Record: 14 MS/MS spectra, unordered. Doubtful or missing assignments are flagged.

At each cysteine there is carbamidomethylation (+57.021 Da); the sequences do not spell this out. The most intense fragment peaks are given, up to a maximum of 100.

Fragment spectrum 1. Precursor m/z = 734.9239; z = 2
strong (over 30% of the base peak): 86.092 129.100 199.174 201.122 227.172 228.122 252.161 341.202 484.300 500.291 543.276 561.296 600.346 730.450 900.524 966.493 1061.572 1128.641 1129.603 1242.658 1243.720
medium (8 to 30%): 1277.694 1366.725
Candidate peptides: {"IINPMGLLVEELK": 0.70}
Fragment matches:
b2: 227.172
y8: 900.524
y10: 1128.641
y11: 1242.658

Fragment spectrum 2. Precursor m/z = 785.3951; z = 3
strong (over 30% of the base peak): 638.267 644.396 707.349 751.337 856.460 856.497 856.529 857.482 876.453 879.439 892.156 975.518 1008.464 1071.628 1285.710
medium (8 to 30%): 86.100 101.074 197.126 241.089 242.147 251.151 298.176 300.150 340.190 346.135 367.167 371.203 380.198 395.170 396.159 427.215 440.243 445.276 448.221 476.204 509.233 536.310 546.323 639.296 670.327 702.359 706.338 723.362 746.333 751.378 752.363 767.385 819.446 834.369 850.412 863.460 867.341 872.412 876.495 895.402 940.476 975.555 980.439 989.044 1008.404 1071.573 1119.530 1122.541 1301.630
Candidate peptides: {"HIRIHTGQKPFQCRICM[Oxidation]R": 0.25}
Fragment matches:
b2: 251.151
b9 2+: 536.310
y10 2+: 706.338
y5: 751.378
b9: 1071.628

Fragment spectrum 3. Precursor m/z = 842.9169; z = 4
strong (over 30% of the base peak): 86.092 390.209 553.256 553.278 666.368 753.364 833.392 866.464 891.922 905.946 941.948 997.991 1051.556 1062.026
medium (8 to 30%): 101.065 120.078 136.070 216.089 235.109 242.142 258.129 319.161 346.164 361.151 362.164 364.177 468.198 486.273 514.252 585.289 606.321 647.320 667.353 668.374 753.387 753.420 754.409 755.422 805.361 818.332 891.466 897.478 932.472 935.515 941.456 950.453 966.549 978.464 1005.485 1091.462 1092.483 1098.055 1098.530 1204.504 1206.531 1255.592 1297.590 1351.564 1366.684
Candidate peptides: none found

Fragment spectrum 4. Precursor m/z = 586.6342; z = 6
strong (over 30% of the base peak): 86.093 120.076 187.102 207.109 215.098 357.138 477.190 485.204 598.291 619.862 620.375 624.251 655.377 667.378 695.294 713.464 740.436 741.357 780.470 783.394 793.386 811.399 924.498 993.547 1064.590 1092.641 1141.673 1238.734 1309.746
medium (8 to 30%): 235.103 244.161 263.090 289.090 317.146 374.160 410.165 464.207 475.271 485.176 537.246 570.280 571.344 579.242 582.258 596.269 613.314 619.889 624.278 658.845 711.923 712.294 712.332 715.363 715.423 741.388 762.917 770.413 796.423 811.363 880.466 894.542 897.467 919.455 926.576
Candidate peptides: {"DVFDFIPGSDQLNVISCQGLAPSQGRPGLSLVK": 0.90}
Modifications: only the fixed ones
Fragment matches:
internal PGSD: 357.138
b4: 477.190
y11 2+: 571.344
a5: 596.269
y12 2+: 619.862
b5: 624.278
y13 2+: 655.377
y14 2+: 711.923
y7: 713.464
y15 2+: 740.436
y9: 926.576
y11: 1141.673
y12: 1238.734
y13: 1309.746

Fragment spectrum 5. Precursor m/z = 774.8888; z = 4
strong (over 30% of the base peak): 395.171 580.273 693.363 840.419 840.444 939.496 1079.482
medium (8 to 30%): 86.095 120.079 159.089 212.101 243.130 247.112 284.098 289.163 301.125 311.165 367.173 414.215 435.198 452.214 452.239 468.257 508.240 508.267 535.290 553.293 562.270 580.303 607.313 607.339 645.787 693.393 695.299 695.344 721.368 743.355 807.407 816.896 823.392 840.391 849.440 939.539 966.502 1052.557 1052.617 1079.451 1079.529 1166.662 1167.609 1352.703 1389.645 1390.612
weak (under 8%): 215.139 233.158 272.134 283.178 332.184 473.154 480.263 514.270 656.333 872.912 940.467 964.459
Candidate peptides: {"DAAHLVNQDDPNVLEIWNLVFIQYNR": 0.99}
Modifications: none
Fragment matches:
imm. L/I: 86.095
imm. F: 120.079
imm. W: 159.089
internal PN: 212.101
y2-NH3: 272.134
y2: 289.163
a4: 367.173
b4: 395.171
internal IWN: 414.215
y3-NH3: 435.198
internal PNVLE: 553.293
y4-H2O: 562.270
y4: 580.273
b6: 607.313
b12 2+: 645.787
y5: 693.363
b7: 721.368
b14-NH3 2+: 743.355
y6: 840.444
b16 2+: 872.912
y7: 939.496
b9: 964.459
b10: 1079.482
b19 2+: 1079.529
y10: 1352.703
b13: 1389.645

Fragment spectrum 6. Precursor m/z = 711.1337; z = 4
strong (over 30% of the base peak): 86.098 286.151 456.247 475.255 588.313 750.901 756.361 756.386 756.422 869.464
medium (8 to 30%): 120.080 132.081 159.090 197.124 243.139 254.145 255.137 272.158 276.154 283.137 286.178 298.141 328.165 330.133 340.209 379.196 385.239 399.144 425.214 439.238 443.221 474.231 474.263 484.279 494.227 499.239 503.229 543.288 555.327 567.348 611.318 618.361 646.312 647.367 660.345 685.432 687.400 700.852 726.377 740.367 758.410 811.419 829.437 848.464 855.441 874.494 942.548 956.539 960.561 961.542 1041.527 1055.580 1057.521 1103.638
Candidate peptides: {"EAEISVPYLTSITALVVWLPANPTEK": 0.90}
Modifications: none
Fragment matches:
imm. L/I: 86.098
imm. W: 159.090
y2: 276.154
internal ITA: 286.178
b3: 330.133
b4-H2O: 425.214
b4: 443.221
y4-H2O: 456.247
y4: 474.263
y5: 588.313
b6-H2O: 611.318
b7: 726.377
y7: 756.386
y8: 869.464
y9: 1055.580

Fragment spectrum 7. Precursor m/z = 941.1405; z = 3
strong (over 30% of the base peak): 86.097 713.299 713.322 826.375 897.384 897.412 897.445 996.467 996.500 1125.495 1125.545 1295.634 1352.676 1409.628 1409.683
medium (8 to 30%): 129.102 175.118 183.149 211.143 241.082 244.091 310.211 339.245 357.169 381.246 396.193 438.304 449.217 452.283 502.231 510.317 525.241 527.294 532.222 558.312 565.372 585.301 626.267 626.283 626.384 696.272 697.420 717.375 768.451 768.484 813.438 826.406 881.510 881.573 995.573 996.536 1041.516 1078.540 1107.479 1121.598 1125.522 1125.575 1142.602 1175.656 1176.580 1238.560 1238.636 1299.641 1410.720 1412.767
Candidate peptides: {"STKPIVAAINGSCLGGGLEVAISCQYR": 0.99}
Modifications: only the fixed ones
Fragment matches:
imm. L/I: 86.097
y1: 175.118
internal PI-CO: 183.149
internal PI: 211.143
internal PIV: 310.211
internal PIVA: 381.246
internal KPIV: 438.304
y7 2+: 449.217
internal PIVAA: 452.283
internal PIVAAI: 565.372
y4: 626.267
b6: 626.384
y5-NH3: 696.272
b7: 697.420
y5: 713.299
b8: 768.451
y6: 826.375
y7: 897.412
b10: 995.573
y8: 996.500
y9: 1125.545
y10: 1238.636
y11: 1295.634
y12: 1352.676
y13: 1409.683
b14: 1412.767

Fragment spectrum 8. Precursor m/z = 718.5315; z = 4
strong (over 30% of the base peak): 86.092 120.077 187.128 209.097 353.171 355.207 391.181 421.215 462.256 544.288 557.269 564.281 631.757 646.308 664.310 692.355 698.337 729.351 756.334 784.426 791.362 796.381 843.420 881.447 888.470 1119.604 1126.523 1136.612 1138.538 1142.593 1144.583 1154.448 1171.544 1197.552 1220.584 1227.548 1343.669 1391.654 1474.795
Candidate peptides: not identified

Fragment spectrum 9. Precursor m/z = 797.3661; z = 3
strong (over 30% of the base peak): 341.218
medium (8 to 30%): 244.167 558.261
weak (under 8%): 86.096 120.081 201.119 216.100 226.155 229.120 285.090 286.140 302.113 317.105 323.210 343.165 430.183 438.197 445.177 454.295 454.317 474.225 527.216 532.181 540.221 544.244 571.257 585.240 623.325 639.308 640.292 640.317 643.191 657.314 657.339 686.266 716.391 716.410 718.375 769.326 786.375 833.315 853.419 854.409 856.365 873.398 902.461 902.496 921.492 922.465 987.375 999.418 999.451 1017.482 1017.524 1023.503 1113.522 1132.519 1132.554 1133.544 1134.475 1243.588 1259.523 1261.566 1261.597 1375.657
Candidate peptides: no reliable match

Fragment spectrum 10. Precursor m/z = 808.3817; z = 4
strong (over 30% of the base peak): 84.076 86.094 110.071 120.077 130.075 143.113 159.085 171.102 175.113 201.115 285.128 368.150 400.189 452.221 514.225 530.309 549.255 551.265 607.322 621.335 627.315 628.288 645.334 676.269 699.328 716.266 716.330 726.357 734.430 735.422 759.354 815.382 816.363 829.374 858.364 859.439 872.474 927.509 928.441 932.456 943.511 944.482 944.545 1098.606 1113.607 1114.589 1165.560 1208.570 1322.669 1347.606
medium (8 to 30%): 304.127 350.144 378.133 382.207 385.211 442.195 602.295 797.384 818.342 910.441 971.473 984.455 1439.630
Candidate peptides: none found

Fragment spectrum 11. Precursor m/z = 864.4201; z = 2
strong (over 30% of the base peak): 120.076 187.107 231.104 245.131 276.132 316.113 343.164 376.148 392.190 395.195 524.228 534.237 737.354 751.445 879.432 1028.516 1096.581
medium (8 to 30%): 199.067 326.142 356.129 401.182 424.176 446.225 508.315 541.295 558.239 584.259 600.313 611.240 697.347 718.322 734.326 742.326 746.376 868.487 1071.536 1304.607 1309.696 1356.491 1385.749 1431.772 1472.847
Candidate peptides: no confident match

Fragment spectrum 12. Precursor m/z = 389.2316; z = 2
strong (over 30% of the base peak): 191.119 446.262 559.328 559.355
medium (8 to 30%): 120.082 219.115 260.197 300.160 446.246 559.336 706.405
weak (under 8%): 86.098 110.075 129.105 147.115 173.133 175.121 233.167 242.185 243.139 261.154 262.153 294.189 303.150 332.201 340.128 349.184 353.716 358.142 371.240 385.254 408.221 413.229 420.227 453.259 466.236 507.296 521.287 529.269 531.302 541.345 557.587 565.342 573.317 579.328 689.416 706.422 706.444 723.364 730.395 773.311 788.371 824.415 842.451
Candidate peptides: {"AFLGELK": 0.70}
Fragment matches:
imm. L/I: 86.098
imm. F: 120.082
y1: 147.115
a2: 191.119
b2: 219.115
y2: 260.197
b3: 332.201
y6 2+: 353.716
y4: 446.262
y5-H2O: 541.345
y5: 559.336
y6: 706.405

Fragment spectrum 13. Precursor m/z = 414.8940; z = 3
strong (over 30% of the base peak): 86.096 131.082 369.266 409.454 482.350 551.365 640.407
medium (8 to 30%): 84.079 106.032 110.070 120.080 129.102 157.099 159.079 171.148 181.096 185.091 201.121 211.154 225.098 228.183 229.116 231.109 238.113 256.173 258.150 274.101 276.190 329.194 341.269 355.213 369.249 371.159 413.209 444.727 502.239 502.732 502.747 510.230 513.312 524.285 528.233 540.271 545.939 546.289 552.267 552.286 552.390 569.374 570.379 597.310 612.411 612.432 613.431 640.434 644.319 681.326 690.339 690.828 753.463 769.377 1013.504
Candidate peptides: unidentified

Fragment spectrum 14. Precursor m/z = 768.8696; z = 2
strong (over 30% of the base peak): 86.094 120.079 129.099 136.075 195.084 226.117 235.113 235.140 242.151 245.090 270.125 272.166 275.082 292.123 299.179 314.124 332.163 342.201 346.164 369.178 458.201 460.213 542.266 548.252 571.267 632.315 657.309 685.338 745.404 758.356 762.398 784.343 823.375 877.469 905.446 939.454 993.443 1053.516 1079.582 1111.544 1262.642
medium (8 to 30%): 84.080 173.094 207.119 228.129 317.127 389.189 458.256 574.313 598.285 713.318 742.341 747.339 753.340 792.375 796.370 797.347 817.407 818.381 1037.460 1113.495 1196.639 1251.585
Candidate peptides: not identified

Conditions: Taxonomy: Homo sapiens. Protease: trypsin. Run on TripleTOF 5600.